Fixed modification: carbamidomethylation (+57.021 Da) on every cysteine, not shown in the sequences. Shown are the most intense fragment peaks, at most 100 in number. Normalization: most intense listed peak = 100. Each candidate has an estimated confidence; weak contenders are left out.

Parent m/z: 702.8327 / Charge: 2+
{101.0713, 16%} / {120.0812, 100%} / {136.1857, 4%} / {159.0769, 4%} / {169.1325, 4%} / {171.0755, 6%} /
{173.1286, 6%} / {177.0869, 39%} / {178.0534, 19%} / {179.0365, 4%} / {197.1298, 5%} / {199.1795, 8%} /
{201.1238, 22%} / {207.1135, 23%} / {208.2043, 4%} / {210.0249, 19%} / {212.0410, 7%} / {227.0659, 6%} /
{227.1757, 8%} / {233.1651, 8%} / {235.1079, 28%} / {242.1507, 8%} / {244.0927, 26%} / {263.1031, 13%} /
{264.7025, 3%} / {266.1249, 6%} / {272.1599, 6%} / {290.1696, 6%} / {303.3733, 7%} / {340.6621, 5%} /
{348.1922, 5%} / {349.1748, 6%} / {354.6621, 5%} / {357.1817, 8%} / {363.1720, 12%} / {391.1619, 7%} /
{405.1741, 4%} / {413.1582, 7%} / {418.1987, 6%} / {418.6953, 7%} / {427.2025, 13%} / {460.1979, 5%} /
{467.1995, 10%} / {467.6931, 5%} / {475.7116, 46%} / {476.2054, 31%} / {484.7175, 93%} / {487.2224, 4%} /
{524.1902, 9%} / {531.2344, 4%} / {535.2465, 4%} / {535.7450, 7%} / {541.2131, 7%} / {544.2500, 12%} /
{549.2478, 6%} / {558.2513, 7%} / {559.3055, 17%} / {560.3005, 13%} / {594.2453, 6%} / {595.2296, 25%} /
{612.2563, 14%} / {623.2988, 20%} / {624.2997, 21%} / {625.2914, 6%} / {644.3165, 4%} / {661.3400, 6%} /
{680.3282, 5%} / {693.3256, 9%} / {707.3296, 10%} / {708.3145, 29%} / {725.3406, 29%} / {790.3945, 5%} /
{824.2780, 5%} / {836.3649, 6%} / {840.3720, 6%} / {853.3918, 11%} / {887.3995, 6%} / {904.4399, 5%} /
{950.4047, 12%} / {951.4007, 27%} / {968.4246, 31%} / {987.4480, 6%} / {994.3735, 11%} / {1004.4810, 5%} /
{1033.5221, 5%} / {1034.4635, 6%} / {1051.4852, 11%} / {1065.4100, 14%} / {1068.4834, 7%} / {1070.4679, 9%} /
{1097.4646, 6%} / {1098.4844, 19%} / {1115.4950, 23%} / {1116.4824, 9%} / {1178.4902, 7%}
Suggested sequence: QM(ox)HQALQDFLSA
Match probability: 0.98
Error: +0.4 ppm
Matched intensity: 66%
Bonds covered: 8 of 11
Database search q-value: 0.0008
Source protein: Protein-arginine deiminase type-4 (PADI4, Q9UM07)
Location: 442-453
Measured neutral mass: 1403.651 Da
Specificity: one end was not made by the enzyme
Order taken from the database: Q1-H3, S11-A12
Interpreted peaks: 120.0812 imm F | 484.7175 b8^2 | 475.7116 b8-18^2 | 177.0869 y2 | 968.4246 b8 | 476.2054 b8-17^2 | 725.3406 b6 | 708.3145 b6-17 | 235.1079 internal DF-28 | 951.4007 b8-17 | 244.0927 internal QD | 595.2296 b5-17 | 1115.4950 b9 | 201.1238 internal LS | 1098.4844 b9-17 | 101.0713 a1 | 612.2563 b5 | 263.1031 internal DF | 427.2025 b7^2 | 950.4047 b8-18 | 363.1720 b6^2 | 853.3918 b7 | 707.3296 b6-18 | 524.1902 b4-17 | 242.1507 internal LQ | 418.6953 b7-17^2 | 541.2131 b4 | 558.2513 b9^2 | 413.1582 b3 | 391.1619 internal QDF | 549.2478 b9-18^2 | 266.1249 internal HQ | 594.2453 b5-18 | 1097.4646 b9-18 | 272.1599 y3-18 | 173.1286 internal LS-28 | 836.3649 b7-17 | 418.1987 b7-18^2 | 290.1696 y3 | 661.3400 b6-64 | 348.1922 internal FLS | 680.3282 y6 | 354.6621 b6-17^2 | 159.0769 y2-18

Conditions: The protein sample was treated with trypsin for digestion. Run on Q Exactive, fragmented with HCD.